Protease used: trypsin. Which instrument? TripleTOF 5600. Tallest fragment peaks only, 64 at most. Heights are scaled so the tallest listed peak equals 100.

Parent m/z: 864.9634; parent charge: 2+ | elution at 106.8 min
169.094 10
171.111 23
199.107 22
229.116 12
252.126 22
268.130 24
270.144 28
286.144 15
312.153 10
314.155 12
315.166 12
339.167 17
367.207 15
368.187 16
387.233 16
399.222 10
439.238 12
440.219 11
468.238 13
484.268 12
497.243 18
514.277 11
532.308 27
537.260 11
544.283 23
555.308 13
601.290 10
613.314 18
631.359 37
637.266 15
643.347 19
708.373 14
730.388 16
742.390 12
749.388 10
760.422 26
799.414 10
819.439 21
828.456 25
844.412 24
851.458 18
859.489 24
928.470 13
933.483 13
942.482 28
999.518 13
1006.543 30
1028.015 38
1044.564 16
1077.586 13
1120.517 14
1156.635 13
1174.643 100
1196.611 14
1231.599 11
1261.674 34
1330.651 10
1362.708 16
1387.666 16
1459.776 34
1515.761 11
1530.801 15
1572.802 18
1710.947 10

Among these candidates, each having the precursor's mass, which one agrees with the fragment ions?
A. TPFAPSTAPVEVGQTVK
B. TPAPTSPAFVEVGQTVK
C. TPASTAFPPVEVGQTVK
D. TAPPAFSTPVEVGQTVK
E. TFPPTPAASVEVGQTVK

B, sequence TPAPTSPAFVEVGQTVK.

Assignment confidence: 99%
Fragment matches:
ion	m/z
y(5)	532.308
y(7) +EV	760.422
y(8) +V	859.489
y(9) +F	1006.543
y(10) +A	1077.586
y(11) +P	1174.643
y(12) +S	1261.674
y(13) +T	1362.708
y(14) +P	1459.776
y(14)++	730.388
y(15) +A	1530.801
b(2) +TP	199.107
b(3) +A	270.144
b(5) +PT	468.238
y(11)-H2O	1156.635
b(6)-H2O	537.260
a(2)	171.111
int PAFVEV	643.347